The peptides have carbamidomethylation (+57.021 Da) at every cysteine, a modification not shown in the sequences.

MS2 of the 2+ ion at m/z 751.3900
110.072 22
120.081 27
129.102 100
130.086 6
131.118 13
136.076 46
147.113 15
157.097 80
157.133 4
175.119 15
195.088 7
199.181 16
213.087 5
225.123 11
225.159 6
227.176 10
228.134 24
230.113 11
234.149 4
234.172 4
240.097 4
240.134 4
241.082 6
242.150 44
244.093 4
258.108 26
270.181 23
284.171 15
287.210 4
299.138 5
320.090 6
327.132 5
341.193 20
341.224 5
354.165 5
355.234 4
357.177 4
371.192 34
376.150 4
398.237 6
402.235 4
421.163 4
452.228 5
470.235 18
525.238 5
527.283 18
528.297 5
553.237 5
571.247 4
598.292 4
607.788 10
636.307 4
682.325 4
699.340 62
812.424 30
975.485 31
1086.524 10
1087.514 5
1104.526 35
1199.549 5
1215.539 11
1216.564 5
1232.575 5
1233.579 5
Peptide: (+43.01)-ILQEYITQEGHK [0.99]
Modifications: carbamylation on the N-terminus | Elemental formula: C66H104N18O22 | Calculated monoisotopic mass: 1500.7573 Da | Mass error: +5.4 ppm | Explained intensity: 74% | Backbone bonds with an ion: 11 of 11
Peak identities:
mz,ion
129.102,a1
157.097,b1
699.340,y6
136.076,imm. Y
242.150,internal LQ
1104.526,y9
371.192,internal LQE
975.485,y8
812.424,y7
258.108,internal QE
270.181,b2
110.072,imm. H
341.193,y3
470.235,y4
527.283,b4
147.113,y1
284.171,y2
230.113,internal TQ
1086.524,y9-H2O
607.788,y10-H2O++
195.088,internal GH
398.237,b3
130.086,y1-NH3
1233.579,y10 iso1
452.228,y4-H2O
1087.514,y9-NH3
1232.575,y10
598.292,y5
240.097,internal QE-H2O

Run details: The origin of the sample is Homo sapiens. Digestion protease: trypsin. Fragmentation: HCD.